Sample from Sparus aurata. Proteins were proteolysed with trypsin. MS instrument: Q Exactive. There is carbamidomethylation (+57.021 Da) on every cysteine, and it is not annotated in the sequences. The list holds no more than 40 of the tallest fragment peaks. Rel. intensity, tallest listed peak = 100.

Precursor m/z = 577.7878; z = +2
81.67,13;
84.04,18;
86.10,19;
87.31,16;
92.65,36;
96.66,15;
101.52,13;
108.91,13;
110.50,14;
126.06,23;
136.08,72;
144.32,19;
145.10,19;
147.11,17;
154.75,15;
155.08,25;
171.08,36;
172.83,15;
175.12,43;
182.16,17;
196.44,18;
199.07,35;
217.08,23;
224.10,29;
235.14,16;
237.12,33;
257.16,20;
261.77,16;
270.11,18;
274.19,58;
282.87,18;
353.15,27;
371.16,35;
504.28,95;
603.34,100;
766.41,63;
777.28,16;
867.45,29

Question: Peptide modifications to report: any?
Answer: No, none.

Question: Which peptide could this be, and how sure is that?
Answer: {"ESATYVTEVR": "99%"}

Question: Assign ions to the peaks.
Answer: 175.12 is y1; 274.19 is y2; 504.28 is y4; 603.34 is y5; 766.41 is y6; 867.45 is y7; 217.08 is b2; 257.16 is y2-NH3; 199.07 is b2-H2O; 270.11 is b3-H2O; 371.16 is b4-H2O; 84.04 is imm E-H2O; 136.08 is imm Y

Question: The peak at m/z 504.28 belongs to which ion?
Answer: The peak at m/z 504.28 comes from y4, that is, the last 4 residues (TEVR), charge 1+.

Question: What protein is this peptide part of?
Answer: Kinectin 1 (KTN1, A0A671USX8), residues 1127 to 1136.

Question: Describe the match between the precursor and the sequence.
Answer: Theoretical m/z 577.7880; mass error -0.4 ppm.

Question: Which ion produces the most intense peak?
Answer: It is y5 at m/z 603.34: the last 5 residues (VTEVR), charge 1+.